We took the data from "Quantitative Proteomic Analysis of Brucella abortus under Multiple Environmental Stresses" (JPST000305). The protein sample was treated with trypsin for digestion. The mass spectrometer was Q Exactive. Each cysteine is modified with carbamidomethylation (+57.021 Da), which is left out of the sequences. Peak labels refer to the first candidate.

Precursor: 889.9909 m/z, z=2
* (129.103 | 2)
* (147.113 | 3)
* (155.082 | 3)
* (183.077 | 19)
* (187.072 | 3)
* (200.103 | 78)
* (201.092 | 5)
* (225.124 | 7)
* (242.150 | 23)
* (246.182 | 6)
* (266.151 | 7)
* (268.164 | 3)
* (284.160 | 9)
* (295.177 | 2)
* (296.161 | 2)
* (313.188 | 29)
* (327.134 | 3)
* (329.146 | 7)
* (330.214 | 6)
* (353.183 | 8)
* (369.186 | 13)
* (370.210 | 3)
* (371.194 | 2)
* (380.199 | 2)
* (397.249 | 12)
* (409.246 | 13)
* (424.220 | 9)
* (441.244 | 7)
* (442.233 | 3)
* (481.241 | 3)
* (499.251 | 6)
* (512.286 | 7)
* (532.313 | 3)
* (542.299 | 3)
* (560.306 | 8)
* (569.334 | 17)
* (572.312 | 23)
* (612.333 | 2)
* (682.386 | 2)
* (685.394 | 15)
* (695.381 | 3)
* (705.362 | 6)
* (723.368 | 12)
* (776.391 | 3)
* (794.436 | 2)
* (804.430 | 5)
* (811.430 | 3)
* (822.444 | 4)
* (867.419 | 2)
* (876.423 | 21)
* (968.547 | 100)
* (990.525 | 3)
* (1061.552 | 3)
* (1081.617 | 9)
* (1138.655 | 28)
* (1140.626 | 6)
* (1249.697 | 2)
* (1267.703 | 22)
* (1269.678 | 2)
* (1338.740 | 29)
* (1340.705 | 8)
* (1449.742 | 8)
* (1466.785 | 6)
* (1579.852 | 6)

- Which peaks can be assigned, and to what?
  147.113 y1 +K, 246.182 y2 +V, 409.246 y3 +Y, 572.312 y4 +Y, 685.394 y5 +I, 968.547 y8 +PSV, 1081.617 y9 +I, 1138.655 y10 +G, 1267.703 y11 +E, 1338.740 y12 +A, 1466.785 y13 +Q, 1579.852 y14 +L, 200.103 b2 +AQ, 313.188 b3 +L, 441.244 b4 +Q, 512.286 b5 +A, 811.430 b8 +EGI, 129.103 y1-H2O, 532.313 y9-H2O^2, 1249.697 y11-H2O, 1449.742 y13-NH3, 183.077 b2-NH3, 295.177 b3-H2O, 296.161 b3-NH3, 424.220 b4-NH3, 187.072 internal EG, 242.150 internal QL, 266.151 internal PSV-H2O, 268.164 internal GIP, 284.160 internal PSV, 327.134 internal YY, 329.146 internal QAE, 370.210 internal QLQ, 371.194 internal AEGI, 397.249 internal IPSV, 442.233 internal LQAE, 560.306 internal PSVIY, 723.368 internal PSVIYY

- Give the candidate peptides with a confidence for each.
  AQLQAEGIPSVIYYVK (confidence 99%)

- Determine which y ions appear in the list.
  y1, y2, y3, y4, y5, y8, y9, y10, y11, y12, y13 and y14.

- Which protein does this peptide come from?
  DegT/DnrJ/EryC1/StrS family protein (BruAb1_1588, Q57BS1), residues 302 to 317.